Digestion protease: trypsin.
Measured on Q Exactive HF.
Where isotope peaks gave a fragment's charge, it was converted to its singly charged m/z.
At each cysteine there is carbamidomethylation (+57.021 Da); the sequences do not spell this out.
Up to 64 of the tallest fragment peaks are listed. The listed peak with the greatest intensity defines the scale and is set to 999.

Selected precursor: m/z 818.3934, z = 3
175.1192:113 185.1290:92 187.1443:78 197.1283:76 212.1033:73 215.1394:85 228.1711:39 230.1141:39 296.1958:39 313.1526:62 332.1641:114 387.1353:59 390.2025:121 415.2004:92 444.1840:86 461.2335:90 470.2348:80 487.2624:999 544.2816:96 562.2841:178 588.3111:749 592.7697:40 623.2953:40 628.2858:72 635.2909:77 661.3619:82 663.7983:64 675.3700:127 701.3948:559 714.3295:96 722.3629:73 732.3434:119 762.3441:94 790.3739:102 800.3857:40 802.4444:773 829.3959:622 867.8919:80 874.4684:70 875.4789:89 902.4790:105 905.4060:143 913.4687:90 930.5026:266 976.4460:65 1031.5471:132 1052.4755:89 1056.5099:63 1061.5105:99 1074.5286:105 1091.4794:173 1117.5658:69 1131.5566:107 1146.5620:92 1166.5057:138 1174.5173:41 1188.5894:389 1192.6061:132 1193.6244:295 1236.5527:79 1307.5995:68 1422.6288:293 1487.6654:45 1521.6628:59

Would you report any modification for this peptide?
Yes, it carries oxidation on M3.

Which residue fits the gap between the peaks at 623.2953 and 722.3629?
The gap is 99.0676, which matches valine (V), residue mass 99.0684.

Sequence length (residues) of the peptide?
Residues: 23.

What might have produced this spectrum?
- LAM[+15.9949]PGHVGNLDDADTQTLTPSQR, probability 99%

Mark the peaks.
175.1192 -> y1 | 185.1290 -> b2 | 187.1443 -> TL-CO internal | 197.1283 -> TL-H2O internal | 212.1033 -> TQ-H2O internal | 215.1394 -> TL internal | 230.1141 -> TQ internal | 313.1526 -> PSQ internal | 332.1641 -> b3 | 470.2348 -> y4-NH3 | 487.2624 -> y4 | 588.3111 -> y5 | 623.2953 -> b6 | 701.3948 -> y6 | 722.3629 -> b7 | 762.3441 -> b15^2 | 802.4444 -> y7 | 829.3959 -> y15-NH3^2 | 867.8919 -> b17-H2O^2 | 913.4687 -> y8-NH3 | 930.5026 -> y8 | 1031.5471 -> y9 | 1061.5105 -> y20^2 | 1146.5620 -> y10 | 1236.5527 -> b12 | 1307.5995 -> b13 | 1422.6288 -> b14

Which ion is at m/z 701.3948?
m/z 701.3948 is due to y6, that is, the last 6 residues (LTPSQR), charge 1+.

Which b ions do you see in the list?
b2, b3, b6, b7, b12, b13, b14 and b15.